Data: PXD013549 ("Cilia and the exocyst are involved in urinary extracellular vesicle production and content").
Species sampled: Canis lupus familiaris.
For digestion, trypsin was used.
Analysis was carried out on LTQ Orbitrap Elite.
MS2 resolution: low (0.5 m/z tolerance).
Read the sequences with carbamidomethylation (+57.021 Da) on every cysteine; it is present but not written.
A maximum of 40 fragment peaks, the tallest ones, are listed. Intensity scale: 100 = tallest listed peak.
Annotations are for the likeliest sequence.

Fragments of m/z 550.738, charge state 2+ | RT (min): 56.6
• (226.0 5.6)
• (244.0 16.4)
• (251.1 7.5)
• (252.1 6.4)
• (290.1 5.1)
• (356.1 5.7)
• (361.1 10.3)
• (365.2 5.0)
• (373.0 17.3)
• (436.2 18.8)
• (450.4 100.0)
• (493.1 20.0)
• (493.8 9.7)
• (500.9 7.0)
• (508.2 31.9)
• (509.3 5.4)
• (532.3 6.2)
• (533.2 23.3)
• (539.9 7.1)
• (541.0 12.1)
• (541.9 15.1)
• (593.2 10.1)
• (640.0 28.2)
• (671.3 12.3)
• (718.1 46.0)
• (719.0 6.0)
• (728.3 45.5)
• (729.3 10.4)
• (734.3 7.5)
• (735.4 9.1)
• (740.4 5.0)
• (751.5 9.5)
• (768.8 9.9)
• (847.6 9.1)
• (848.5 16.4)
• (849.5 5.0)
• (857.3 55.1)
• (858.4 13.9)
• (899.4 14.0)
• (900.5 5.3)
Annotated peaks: y2 = 290.1, y3 = 361.1, y4 = 508.2, y5 = 671.3, y6 = 728.3, y7 = 857.3, y8^2+ = 493.1, b2 = 244.0, b3 = 373.0, b5 = 593.2, b6 = 740.4, b2-H2O = 226.0, b3-NH3 = 356.1, prec-H2O^2+ = 541.9, y4 isotope = 509.3, y6 isotope = 729.3, y7 isotope = 858.4
ID: DQEGYFADR - near certain
Mods: none
Share of listed intensity explained: 44%
Residues the ladder does not order: D8-R9